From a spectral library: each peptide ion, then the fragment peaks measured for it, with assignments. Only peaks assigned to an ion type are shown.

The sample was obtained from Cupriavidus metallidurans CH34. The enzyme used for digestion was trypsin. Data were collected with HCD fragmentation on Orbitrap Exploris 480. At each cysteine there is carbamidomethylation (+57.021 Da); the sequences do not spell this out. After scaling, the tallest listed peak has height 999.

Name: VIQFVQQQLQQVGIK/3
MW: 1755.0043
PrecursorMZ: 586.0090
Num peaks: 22
185.165 999 a2
213.160 329 b2
228.135 140 int VQ
242.150 244 int IQ
248.139 210 int QF-CO
257.124 307 int QQ
260.197 135 y2
276.134 221 int QF
317.219 406 y3
341.218 525 b3
370.211 99 int QQL
375.200 265 int QFV
389.219 137 int IQF
416.286 290 y4
488.285 318 b4
527.320 163 y5-NH3
544.350 177 y5
655.375 307 y6-NH3
672.406 341 y6
785.489 453 y7
896.526 120 y8-NH3
913.550 140 y8
Probability: 0.99

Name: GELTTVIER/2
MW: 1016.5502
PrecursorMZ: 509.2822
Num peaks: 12
159.076 465 a2
175.119 360 y1
187.071 620 b2
187.145 175 int LT-CO
197.129 85 int LT-H2O
215.141 133 int LT
300.154 83 b3
417.245 306 y3
516.317 305 y4
617.361 809 y5
718.409 999 y6
831.489 395 y7
Probability: 0.99

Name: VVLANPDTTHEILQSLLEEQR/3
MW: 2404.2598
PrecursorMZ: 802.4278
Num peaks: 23
171.149 999 a2
175.118 280 y1
185.129 165 int LA
199.144 901 b2
213.087 116 int PD
299.171 153 int LAN
303.177 171 y2
312.229 218 b3
432.219 112 y3
561.259 259 y4
674.346 275 y5
681.286 159 int PDTTHE
747.898 113 y12^2
793.413 112 b8-NH3
874.461 306 y7
954.985 373 y16^2
1002.522 349 y8
1012.010 137 y17^2
1012.504 223 y17^2 iso1
1104.079 189 y19^2
1115.602 491 y9
1228.685 354 y10
1357.722 305 y11
Probability: 0.99